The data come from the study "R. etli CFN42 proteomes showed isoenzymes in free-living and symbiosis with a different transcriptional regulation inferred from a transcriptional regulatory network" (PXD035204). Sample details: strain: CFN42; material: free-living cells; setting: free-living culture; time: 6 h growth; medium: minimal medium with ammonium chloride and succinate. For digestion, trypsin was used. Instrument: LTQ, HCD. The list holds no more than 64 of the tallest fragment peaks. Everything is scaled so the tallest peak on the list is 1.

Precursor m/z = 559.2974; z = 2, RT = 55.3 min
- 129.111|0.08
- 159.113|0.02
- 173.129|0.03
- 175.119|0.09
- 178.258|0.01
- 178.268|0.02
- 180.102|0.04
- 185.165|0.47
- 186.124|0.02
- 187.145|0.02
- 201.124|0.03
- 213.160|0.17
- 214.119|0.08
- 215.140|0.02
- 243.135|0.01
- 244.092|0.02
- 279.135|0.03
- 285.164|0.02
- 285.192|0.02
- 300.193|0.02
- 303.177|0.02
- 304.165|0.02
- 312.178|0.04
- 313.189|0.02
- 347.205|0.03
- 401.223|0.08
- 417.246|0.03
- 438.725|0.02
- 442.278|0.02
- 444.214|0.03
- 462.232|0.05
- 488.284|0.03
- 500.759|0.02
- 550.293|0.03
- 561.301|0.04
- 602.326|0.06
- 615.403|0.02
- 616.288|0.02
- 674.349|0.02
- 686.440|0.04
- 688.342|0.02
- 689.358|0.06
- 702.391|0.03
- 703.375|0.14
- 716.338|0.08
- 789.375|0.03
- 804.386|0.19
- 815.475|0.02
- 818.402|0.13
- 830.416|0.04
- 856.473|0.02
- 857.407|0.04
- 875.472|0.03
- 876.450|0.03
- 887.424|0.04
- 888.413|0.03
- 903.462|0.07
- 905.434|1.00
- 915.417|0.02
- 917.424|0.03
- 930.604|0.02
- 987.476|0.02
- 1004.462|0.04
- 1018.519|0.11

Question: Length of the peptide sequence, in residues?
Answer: Peptide length = 10 residues.

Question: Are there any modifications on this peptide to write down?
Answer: No, none.

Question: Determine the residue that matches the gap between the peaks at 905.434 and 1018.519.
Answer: The match is leucine or isoleucine (L/I): gap 113.085, residue mass 113.084.

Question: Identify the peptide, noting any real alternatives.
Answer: VLSDTNAIER (99%)

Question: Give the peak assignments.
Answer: 175.119 y1 | 304.165 y2 | 417.246 y3 | 488.284 y4 | 602.326 y5 | 703.375 y6 | 818.402 y7 | 905.434 y8 | 1018.519 y9 | 213.160 b2 | 300.193 b3 | 887.424 y8-H2O | 888.413 y8-NH3 | 444.214 y8-H2O++ | 500.759 y9-H2O++ | 185.165 a2 | 550.293 precursor-H2O++ | 173.129 internal-LS-CO | 201.124 internal-LS | 215.140 internal-IE-CO | 243.135 internal-IE

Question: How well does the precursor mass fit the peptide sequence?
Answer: From the calculated m/z, 559.2960, an error of +2.5 ppm follows.

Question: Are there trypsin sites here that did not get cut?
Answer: No missed cleavages.